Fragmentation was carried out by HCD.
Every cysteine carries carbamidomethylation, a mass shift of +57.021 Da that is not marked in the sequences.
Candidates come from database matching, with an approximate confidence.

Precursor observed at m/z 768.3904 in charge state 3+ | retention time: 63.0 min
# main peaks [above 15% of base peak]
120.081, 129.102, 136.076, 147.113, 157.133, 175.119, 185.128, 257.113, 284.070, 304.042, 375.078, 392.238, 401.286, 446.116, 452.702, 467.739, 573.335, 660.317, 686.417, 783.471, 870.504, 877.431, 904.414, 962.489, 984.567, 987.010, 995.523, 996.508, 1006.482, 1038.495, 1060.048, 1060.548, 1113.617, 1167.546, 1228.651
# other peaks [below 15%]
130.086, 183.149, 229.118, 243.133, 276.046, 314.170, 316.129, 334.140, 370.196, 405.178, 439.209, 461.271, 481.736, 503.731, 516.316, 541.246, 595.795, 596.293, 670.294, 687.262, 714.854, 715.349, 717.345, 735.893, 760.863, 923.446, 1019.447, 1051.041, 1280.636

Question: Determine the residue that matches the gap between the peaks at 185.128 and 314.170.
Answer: The gap comes to 129.042. The residue that fits is glutamate (E), residue mass 129.043.

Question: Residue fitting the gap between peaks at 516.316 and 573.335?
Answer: The observed gap, 57.019, agrees with the residue mass of glycine (G), 57.021.

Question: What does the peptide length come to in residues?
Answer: It contains 20 residues.

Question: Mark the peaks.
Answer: 783.471: y7+; 157.133: a2+; 185.128: b2+; 401.286: y3+; 175.119: y1+; 573.335: y5+; 870.504: y8+; 686.417: y6+; 392.238: y7++; 660.317: b11++; 481.736: b8++; 314.170: b3+; 596.293: b10++ iso1; 595.795: b10++; 243.133: int(LE); 717.345: b12++; 760.863: b13++; 516.316: y4+; 229.118: int(LD)

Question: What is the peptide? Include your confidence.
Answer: ALEPEREHLDENSPLGDLLR (0.99)

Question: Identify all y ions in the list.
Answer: y1, y3, y4, y5, y6, y7 and y8.

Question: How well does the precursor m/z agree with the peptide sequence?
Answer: Since the calculated m/z is 768.3924, the error works out to -2.6 ppm.

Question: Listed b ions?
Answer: b2, b3, b8, b10, b11, b12 and b13.